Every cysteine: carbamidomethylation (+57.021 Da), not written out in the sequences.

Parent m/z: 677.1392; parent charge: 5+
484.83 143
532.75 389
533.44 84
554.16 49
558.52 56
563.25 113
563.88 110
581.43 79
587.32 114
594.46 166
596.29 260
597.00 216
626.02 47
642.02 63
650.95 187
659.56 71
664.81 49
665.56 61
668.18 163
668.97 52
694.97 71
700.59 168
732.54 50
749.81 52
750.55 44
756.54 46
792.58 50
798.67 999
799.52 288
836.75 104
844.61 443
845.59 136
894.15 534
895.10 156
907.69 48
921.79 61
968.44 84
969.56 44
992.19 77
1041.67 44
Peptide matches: {"TNMHVVEFSEERNNVPVVLASPEDGKVQEK": "fairly confident"}
Error: -2.2 ppm
Backbone bonds with an ion: 5 of 29
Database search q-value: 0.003
Order not fixed by the main ion series: T1-N14, P16-V17, A20-K30
Ion assignments: 798.67 y15^2 | 894.15 b15^2 | 844.61 b14^2 | 532.75 y15^3 | 596.29 b15^3 | 650.95 y12^2 | 700.59 y13^2 | 594.46 y11^2 | 992.19 b17^2 | 1041.67 b18^2

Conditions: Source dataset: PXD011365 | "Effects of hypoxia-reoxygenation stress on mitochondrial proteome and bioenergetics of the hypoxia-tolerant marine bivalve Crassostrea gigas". The analysed material came from Magallana gigas. Protein digestion was performed with trypsin. Fragment tolerance: 0.5 m/z.